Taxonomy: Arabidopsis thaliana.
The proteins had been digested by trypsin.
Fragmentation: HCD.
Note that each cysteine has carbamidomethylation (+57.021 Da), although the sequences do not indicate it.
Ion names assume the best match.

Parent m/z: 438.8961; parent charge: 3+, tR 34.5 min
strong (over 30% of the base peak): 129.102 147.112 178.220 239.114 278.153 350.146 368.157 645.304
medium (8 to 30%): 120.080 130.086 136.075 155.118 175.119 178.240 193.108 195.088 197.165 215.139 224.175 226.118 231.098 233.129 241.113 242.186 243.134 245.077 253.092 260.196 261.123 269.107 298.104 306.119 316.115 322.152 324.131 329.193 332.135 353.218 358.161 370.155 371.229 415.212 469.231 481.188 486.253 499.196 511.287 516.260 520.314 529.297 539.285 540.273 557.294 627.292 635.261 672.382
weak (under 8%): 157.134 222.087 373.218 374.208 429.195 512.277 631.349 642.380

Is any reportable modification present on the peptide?
Modifications to report: none.

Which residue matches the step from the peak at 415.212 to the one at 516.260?
The step is 101.048; threonine (T) has residue mass 101.048 and matches it.

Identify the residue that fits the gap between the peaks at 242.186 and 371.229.
The distance between the peaks is 129.043, which fits the residue mass of glutamate (E), 129.043.

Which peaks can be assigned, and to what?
[(147.112, "y1"), (278.153, "y2"), (415.212, "y3"), (516.260, "y4"), (645.304, "y5"), (242.186, "b2"), (371.229, "b3"), (486.253, "b4"), (557.294, "b5"), (129.102, "y1-H2O"), (130.086, "y1-NH3"), (261.123, "y2-NH3"), (627.292, "y5-H2O"), (224.175, "b2-H2O"), (353.218, "b3-H2O"), (469.231, "b4-NH3"), (539.285, "b5-H2O"), (529.297, "a5"), (298.104, "EDA-H2O internal"), (316.115, "EDA internal"), (350.146, "ETH-H2O internal"), (358.161, "LED internal"), (368.157, "ETH internal"), (370.155, "THM internal"), (429.195, "LEDA internal"), (499.196, "ETHM internal")]

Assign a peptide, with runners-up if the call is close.
KLEDAIETHMK - 0.99

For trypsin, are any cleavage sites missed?
1, after K1.